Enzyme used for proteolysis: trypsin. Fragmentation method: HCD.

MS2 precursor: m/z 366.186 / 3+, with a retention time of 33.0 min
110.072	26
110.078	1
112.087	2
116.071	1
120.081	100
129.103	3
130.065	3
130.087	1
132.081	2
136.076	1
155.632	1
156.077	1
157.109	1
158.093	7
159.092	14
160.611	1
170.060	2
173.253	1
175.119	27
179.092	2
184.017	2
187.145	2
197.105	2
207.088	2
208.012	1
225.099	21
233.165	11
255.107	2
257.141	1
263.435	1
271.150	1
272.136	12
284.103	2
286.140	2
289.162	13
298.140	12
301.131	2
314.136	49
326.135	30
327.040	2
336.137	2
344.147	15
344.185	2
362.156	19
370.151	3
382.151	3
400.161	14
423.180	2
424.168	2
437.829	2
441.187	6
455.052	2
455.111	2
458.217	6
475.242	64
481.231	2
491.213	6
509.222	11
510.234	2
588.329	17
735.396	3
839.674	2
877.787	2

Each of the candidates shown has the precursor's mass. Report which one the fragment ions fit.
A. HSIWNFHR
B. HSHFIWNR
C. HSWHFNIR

The peptide is HSHFIWNR (B).

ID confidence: 99%
Labelled peaks:
120.081  imm. F
475.242  y3
175.119  y1
110.072  imm. H
225.099  b2
362.156  b3
588.329  y4
344.147  b3-H2O
159.092  imm. W
289.162  y2
272.136  y2-NH3
509.222  b4
158.093  y1-NH3
458.217  y3-NH3
491.213  b4-H2O
735.396  y5
481.231  a4
112.087  imm. R-NH3
207.088  b2-H2O
301.131  internal WN
197.105  a2
271.150  y2-H2O
157.109  y1-H2O